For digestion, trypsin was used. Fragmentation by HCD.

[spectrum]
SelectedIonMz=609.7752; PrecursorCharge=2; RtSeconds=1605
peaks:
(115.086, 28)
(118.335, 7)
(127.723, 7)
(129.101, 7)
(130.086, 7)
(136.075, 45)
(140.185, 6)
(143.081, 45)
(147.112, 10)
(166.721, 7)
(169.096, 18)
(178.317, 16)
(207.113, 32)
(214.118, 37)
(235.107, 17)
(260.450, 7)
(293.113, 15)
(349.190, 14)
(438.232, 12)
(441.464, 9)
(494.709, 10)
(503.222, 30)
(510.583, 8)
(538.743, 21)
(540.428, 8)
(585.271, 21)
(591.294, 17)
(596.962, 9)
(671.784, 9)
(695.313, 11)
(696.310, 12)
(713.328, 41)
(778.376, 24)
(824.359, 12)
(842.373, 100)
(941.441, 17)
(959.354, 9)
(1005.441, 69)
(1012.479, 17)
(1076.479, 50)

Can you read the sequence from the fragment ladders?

Neutral precursor mass: 1217.536 Da, from m/z 609.7752 at charge 2+.

y series, reading in from the C-terminus, initial value water plus a proton (19.018):
y1 147.112: +128.094 = K
y(n) 438.232: +291.120 = maybe Q + Y; order not shown
y(n) 585.271: +147.039 = M(+15.99)
y(n) 713.328: +128.057 = Q
y(n) 842.373: +129.045 = E
y(n) 1005.441: +163.068 = Y
y(n) 1076.479: +71.038 = A
End of the y ladder to MH+: 142.06 = maybe A + A

b ladder as read from the N-terminus, with a proton (1.007) as the base:
b2 143.081: +142.074 = maybe A + A
b3 214.118: +71.037 = A

Partial sequence: [gap 142.074]AYEQM[+15.9949][gap 291.120]K.

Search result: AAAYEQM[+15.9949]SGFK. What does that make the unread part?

Gap 142.074 -> AA (142.074)
Gap 291.120 -> SGF (291.122)
The whole peptide comes to 1217.539 Da, against 1217.536 measured.

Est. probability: 0.99
Peaks accounted for: 115.086 [a2] | 129.101 [y1-H2O] | 130.086 [y1-NH3] | 136.075 [imm(Y)] | 143.081 [b2] | 147.112 [y1] | 207.113 [AY-CO internal] | 214.118 [b3] | 235.107 [AY internal] | 293.113 [YE internal] | 438.232 [y4] | 494.709 [y8-NH3++] | 503.222 [y8++] | 538.743 [y9++] | 585.271 [y5] | 695.313 [y6-H2O] | 696.310 [y6-NH3] | 713.328 [y6] | 778.376 [y7-CH4SO] | 824.359 [y7-H2O] | 842.373 [y7] | 941.441 [y8-CH4SO] | 1005.441 [y8] | 1012.479 [y9-CH4SO] | 1076.479 [y9]